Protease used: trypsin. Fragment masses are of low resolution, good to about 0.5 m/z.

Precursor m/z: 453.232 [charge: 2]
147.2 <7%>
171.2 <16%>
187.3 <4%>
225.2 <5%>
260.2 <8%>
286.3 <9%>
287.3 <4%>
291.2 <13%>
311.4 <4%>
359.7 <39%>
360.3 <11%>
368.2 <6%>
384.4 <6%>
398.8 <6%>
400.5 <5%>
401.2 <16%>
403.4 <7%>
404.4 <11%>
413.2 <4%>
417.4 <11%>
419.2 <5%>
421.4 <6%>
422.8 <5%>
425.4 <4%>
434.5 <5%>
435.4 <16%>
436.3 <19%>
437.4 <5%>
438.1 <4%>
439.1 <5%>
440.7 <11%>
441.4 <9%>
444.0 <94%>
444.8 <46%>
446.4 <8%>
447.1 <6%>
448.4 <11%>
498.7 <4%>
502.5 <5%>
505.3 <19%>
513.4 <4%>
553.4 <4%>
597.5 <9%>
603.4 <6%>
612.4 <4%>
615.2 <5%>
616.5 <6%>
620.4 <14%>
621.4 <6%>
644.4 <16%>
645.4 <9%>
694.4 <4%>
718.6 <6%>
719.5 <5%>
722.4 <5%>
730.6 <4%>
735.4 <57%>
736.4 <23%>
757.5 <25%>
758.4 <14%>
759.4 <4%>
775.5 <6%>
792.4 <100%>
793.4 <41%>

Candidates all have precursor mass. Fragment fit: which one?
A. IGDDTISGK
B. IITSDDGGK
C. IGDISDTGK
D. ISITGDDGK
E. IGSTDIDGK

IGDDTISGK (A). Matched b and y ion counts: 14 for A, 4 for B, 9 for C, 4 for D and 7 for E.

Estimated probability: 99%
Peaks accounted for: y8 = 792.4; parent-H2O^2 = 444.0; y7 = 735.4; y8 isotope = 793.4; y7 isotope = 736.4; y5 = 505.3; b2 = 171.2; b4 = 401.2; y6 = 620.4; y3 = 291.2; y4 = 404.4; b3 = 286.3; y1 = 147.2; y7^2 = 368.2; y6 isotope = 621.4; y6-NH3 = 603.4; b8 = 759.4; y2-NH3 = 187.3